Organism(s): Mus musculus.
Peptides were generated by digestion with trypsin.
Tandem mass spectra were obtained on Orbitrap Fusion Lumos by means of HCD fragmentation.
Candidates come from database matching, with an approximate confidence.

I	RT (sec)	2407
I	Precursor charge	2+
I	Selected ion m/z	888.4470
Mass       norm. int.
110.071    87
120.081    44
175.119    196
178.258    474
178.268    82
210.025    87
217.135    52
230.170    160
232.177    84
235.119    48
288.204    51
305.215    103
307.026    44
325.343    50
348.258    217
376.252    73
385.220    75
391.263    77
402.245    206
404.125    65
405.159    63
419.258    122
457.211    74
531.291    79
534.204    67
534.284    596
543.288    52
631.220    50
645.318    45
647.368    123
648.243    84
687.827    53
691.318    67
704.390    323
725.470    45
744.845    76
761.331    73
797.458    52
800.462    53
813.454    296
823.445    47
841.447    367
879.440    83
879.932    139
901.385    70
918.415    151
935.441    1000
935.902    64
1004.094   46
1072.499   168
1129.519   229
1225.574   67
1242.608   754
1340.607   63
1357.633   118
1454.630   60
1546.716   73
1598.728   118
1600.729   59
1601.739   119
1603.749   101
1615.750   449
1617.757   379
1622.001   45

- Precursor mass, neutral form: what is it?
  Multiplying (m/z − 1.00728) by 2 gives a neutral mass of 1774.879 Da.

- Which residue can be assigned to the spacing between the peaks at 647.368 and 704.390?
  Observed 57.022, residue mass 57.021, matched to glycine (G).

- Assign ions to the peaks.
  110.071 -> immonium H, 120.081 -> immonium F, 175.119 -> y1+, 235.119 -> int HP, 288.204 -> y2+, 305.215 -> intact tag, 385.220 -> y3-NH3+, 391.263 -> a1+, 402.245 -> y3+, 404.125 -> int C[+57.0215]EN, 405.159 -> int PFC[+57.0215], 419.258 -> b1+, 531.291 -> y4+, 534.204 -> int PFC[+57.0215]E, 534.284 -> b2+, 543.288 -> b7++, 647.368 -> b3+, 648.243 -> int PFC[+57.0215]EN, 687.827 -> b9++, 691.318 -> y5+, 704.390 -> b4+, 744.845 -> b10++, 761.331 -> int PFC[+57.0215]ENL, 813.454 -> a5+, 823.445 -> b5-H2O+, 841.447 -> b5+, 879.440 -> p-H2O++, 879.932 -> p-NH3++, 918.415 -> y7-NH3+, 935.441 -> y7+, 1072.499 -> y8+, 1129.519 -> y9+, 1225.574 -> y10-NH3+, 1242.608 -> y10+, 1340.607 -> y11-NH3+, 1357.633 -> y11+

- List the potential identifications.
  [+304.2071]-NDLGHPFC[+57.0215]ENLR 0.99

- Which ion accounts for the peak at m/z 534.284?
  The peak at m/z 534.284 is assigned to b2+, which represents the first 2 residues (ND), charge 1+.

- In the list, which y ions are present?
  y1, y2, y3, y4, y5, y7, y8, y9, y10 and y11.

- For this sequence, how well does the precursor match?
  Referenced to the computed m/z of 888.4445, the error is +2.8 ppm.

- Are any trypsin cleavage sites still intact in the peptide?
  It has none.